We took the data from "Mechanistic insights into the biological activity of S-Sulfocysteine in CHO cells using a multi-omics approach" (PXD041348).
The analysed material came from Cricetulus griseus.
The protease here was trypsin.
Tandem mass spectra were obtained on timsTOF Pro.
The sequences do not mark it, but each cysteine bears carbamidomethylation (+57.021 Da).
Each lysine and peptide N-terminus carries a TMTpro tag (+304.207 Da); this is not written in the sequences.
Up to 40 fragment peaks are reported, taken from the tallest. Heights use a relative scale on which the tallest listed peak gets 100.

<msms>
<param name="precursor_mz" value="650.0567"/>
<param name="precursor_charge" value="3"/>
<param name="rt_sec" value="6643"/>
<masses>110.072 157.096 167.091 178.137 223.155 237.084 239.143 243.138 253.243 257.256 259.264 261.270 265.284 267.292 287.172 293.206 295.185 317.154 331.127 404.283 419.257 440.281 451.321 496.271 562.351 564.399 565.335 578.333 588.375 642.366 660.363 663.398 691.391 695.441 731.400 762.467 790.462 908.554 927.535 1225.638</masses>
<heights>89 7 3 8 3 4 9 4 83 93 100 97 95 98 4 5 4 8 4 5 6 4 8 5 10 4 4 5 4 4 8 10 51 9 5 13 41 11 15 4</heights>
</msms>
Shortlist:
  VTGEVHIGGVMLK	secure
Mods: only the fixed ones | Formula: C75[13C]14H152N18[15N]4O23S | Mass error: +0.5 ppm | Intensity explained: 28% | Source protein: Fermitin family homolog 2 isoform X2 (Fermt2, A0A8C2QEF2) | Protein's organism: Cricetulus griseus | Measured neutral mass: 1947.148 Da
Assignments:
* 110.07 = H immonium
* 404.28 = b1
* 451.32 = y1
* 562.35 = b3
* 564.40 = y2
* 663.40 = a4
* 691.39 = b4
* 695.44 = y3
* 762.47 = a5
* 790.46 = b5
* 908.55 = y6
* 927.54 = b6